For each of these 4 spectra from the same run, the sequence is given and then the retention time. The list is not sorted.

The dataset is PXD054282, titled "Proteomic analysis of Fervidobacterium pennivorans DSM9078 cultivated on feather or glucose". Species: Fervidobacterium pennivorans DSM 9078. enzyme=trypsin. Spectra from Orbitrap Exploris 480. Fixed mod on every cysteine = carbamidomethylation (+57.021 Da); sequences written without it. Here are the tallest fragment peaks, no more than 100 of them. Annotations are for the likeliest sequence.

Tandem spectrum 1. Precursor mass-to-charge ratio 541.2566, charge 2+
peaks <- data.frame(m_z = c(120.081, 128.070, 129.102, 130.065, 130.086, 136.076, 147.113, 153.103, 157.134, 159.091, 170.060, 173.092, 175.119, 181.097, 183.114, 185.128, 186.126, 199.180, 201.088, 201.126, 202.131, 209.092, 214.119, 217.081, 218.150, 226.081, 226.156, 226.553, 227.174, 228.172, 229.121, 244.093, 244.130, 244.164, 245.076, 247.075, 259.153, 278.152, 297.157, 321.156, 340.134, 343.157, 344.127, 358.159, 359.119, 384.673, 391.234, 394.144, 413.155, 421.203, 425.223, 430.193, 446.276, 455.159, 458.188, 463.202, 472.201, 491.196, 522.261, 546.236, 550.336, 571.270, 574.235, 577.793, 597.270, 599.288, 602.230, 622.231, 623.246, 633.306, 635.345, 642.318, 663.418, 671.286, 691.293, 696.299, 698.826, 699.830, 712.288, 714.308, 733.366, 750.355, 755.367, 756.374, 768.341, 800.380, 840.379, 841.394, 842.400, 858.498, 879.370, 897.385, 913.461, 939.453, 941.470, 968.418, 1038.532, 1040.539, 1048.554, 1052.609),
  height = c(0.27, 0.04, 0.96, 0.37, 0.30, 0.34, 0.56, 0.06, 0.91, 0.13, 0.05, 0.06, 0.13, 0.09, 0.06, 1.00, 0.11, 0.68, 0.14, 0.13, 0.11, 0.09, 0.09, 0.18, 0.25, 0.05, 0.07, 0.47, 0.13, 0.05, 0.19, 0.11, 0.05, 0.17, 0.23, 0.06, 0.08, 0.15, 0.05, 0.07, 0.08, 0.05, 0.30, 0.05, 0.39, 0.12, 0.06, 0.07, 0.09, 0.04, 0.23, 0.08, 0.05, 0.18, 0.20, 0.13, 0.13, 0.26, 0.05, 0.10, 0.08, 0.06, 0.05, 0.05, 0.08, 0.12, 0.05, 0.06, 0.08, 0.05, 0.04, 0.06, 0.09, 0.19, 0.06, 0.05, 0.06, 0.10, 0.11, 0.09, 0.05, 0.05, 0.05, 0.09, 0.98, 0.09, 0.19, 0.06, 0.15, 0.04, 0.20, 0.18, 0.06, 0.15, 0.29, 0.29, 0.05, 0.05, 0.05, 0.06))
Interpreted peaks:
- 147.11: y(1)
- 278.15: y(2)
- 425.22: y(3)
- 671.29: y(5)
- 768.34: y(6)
- 384.67: y(6)(2+)
- 897.39: y(7)
- 968.42: y(8)
- 185.13: b(2)
- 129.10: y(1)-18
- 130.09: y(1)-17
- 879.37: y(7)-18
- 157.13: a(2)
- 344.13: internal PMD
- 394.14: internal MDF
- 491.20: internal PMDF
- 622.23: internal PMDFM
- 120.08: Imm-F
Peptide call: IAEPMDFMK
Certainty: 99%
Recorded at 67.0 min

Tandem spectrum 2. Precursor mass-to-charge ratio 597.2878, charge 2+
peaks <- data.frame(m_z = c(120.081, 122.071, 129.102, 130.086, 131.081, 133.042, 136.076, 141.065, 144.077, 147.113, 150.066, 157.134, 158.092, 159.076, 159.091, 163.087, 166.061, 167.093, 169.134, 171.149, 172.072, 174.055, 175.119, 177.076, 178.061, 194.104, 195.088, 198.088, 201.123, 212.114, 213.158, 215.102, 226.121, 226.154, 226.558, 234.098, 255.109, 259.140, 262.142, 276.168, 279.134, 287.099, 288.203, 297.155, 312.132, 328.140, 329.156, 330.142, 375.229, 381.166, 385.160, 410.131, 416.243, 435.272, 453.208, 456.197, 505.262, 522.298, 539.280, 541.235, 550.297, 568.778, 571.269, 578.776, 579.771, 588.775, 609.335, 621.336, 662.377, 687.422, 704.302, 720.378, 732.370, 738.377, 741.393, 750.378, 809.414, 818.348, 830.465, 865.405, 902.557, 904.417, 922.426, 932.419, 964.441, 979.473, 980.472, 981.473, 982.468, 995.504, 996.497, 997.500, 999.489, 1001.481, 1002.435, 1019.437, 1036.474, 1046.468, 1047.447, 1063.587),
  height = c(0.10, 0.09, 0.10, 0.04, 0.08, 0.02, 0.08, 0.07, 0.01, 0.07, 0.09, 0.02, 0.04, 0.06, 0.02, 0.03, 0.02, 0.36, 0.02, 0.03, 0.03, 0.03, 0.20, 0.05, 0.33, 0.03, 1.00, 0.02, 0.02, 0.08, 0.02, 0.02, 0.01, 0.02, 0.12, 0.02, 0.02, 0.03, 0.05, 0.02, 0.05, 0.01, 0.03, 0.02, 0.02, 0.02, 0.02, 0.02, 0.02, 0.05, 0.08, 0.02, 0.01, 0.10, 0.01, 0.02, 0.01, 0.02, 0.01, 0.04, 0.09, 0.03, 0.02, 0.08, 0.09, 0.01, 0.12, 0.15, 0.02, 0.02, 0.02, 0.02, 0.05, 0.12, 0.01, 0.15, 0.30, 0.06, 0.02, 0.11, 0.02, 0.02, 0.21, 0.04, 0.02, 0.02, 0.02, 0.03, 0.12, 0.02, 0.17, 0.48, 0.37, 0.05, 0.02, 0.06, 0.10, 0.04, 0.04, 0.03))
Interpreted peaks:
- 175.12: y(1)
- 276.17: y(2)
- 522.30: y(4)
- 609.34: y(5)
- 738.38: y(6)
- 809.41: y(7)
- 999.49: y(8)
- 568.78: y(9)(2+)
- 195.09: b(2)
- 385.16: b(3)
- 456.20: b(4)
- 158.09: y(1)-17
- 259.14: y(2)-17
- 981.47: y(8)-18
- 982.47: y(8)-17
- 177.08: b(2)-18
- 167.09: a(2)
- 588.78: precursor-17(2+)
- 201.12: internal VT
- 328.14: internal HW(kyn)
- 120.08: Imm-F
- 159.09: Imm-W
Peptide call: GHW(kyn)AESFVTR
Certainty: 90%
Recorded at 40.1 min

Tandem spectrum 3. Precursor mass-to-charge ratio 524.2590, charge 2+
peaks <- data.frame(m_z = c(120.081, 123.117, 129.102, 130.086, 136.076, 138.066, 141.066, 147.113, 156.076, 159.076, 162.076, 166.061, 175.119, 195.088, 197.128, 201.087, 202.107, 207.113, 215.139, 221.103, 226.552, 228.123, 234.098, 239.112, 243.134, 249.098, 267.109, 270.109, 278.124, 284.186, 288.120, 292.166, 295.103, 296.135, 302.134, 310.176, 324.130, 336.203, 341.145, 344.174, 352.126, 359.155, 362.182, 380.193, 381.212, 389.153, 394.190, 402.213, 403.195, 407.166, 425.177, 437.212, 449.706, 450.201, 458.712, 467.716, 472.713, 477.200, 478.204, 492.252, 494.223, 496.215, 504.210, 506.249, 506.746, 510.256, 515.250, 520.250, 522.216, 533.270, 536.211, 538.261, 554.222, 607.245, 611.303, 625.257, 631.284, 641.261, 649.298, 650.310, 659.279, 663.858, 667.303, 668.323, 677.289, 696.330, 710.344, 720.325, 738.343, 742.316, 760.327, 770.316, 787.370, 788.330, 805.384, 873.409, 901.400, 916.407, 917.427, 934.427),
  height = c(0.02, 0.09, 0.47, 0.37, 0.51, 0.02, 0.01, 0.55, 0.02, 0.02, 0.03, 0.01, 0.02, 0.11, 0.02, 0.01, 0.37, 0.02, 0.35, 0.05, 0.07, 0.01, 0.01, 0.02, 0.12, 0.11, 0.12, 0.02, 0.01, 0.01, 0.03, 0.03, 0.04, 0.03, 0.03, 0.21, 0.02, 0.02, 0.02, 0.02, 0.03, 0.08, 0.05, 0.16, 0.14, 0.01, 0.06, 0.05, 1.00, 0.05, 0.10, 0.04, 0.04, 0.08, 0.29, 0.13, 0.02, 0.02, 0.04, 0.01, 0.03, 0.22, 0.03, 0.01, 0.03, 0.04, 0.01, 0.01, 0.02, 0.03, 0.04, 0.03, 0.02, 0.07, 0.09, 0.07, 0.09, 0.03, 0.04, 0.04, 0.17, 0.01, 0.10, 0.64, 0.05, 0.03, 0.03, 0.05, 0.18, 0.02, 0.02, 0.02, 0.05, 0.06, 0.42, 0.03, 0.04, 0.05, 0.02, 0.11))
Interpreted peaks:
- 147.11: y(1)
- 310.18: y(2)
- 381.21: y(3)
- 510.26: y(4)
- 611.30: y(5)
- 668.32: y(6)
- 805.38: y(7)
- 403.20: y(7)(2+)
- 934.43: y(8)
- 467.72: y(8)(2+)
- 243.13: b(2)
- 380.19: b(3)
- 437.21: b(4)
- 538.26: b(5)
- 667.30: b(6)
- 738.34: b(7)
- 901.40: b(8)
- 129.10: y(1)-18
- 130.09: y(1)-17
- 292.17: y(2)-18
- 650.31: y(6)-18
- 787.37: y(7)-18
- 394.19: y(7)-18(2+)
- 916.41: y(8)-18
- 458.71: y(8)-18(2+)
- 362.18: b(3)-18
- 520.25: b(5)-18
- 649.30: b(6)-18
- 720.33: b(7)-18
- 215.14: a(2)
- 710.34: a(7)
- 873.41: a(8)
- 515.25: precursor-18(2+)
- 141.07: internal GT-18
- 159.08: internal GT
- 195.09: internal HG
- 201.09: internal EA
- 239.11: internal EH-28
- 249.10: internal EH-18
- 267.11: internal EH
- 270.11: internal GTE-18
- 278.12: internal HGT-18
- 288.12: internal GTE
- 296.14: internal HGT
- 302.13: internal TEA
- 324.13: internal EHG
- 359.16: internal GTEA
- 425.18: internal EHGT
- 136.08: Imm-Y
Peptide call: IEHGTEAYK
Certainty: 99%
Recorded at 24.5 min

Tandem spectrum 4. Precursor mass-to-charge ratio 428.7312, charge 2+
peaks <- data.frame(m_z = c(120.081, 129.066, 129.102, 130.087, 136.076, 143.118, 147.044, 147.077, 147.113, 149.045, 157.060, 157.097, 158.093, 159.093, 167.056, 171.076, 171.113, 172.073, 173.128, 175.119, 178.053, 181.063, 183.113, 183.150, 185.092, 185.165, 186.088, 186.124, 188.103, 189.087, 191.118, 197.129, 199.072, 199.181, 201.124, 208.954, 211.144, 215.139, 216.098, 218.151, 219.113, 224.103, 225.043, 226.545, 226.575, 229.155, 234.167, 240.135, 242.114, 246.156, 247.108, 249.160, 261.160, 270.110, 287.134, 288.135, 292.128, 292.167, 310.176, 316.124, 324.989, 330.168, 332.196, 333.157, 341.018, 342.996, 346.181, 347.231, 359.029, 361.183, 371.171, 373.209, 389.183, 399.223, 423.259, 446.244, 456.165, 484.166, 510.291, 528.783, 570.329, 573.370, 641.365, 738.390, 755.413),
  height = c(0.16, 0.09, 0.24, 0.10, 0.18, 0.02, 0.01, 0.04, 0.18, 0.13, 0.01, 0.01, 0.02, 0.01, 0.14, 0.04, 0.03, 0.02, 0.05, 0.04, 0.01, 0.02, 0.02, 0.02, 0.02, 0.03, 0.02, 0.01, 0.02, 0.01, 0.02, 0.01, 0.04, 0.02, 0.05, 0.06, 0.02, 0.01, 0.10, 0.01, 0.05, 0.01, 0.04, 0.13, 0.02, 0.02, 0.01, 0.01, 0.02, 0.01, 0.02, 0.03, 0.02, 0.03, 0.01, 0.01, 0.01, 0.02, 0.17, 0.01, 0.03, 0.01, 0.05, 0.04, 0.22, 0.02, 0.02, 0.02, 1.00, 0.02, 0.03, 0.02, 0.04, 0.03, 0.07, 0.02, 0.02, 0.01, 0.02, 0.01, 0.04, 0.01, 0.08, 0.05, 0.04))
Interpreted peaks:
- 147.11: y(1)
- 310.18: y(2)
- 423.26: y(3)
- 570.33: y(4)
- 641.37: y(5)
- 755.41: y(6)
- 216.10: b(2)
- 287.13: b(3)
- 129.10: y(1)-18
- 130.09: y(1)-17
- 292.17: y(2)-18
- 199.07: b(2)-17
- 270.11: b(3)-17
- 188.10: a(2)
- 332.20: internal AFL
- 333.16: internal NAF
- 120.08: Imm-F
- 136.08: Imm-Y
Peptide call: TNAFLYK
Certainty: 99%
Recorded at 38.1 min